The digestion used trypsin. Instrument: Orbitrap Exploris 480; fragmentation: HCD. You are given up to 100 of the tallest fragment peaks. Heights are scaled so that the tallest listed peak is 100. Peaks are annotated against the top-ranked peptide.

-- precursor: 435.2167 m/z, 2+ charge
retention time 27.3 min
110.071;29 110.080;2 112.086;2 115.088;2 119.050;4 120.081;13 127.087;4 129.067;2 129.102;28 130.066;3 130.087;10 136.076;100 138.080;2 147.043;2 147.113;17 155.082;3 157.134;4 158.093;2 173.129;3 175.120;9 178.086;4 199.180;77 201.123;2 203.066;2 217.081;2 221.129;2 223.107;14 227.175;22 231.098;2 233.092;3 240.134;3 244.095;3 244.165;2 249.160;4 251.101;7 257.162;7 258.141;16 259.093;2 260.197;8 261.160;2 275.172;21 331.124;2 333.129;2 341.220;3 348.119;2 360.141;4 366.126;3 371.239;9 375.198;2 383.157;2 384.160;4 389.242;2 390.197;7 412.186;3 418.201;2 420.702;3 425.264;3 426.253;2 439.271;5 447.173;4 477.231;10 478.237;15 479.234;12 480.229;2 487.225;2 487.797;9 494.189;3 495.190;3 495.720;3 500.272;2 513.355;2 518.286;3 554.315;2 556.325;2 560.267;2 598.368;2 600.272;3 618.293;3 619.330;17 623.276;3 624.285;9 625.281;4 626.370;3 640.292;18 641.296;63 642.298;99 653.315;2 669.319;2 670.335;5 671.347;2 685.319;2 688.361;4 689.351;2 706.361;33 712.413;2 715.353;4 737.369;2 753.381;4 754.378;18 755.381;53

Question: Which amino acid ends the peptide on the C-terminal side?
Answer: It is lysine (K).

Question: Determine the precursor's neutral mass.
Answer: 868.419 Da; that is (m/z − 1.00728) times 2.

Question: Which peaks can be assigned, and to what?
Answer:
| m/z | ion |
|---|---|
| 147.11 | y1 |
| 260.20 | y2 |
| 389.24 | y3 |
| 518.29 | y4 |
| 619.33 | y5 |
| 706.36 | y6 |
| 251.10 | b2 |
| 129.10 | y1-H2O |
| 130.09 | y1-NH3 |
| 500.27 | y4-H2O |
| 233.09 | b2-H2O |
| 223.11 | a2 |
| 360.14 | int(TEE) |
| 447.17 | int(STEE) |
| 136.08 | imm. Y |

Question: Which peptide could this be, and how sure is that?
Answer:
* YSTEELK (0.99)
Apparently also in the isolation window: ILYSDQK, 2+, precursor 433.73. Ions: b2 227.18, y2 275.17, y3 390.20, y4 477.23, y5 640.29, y6 753.38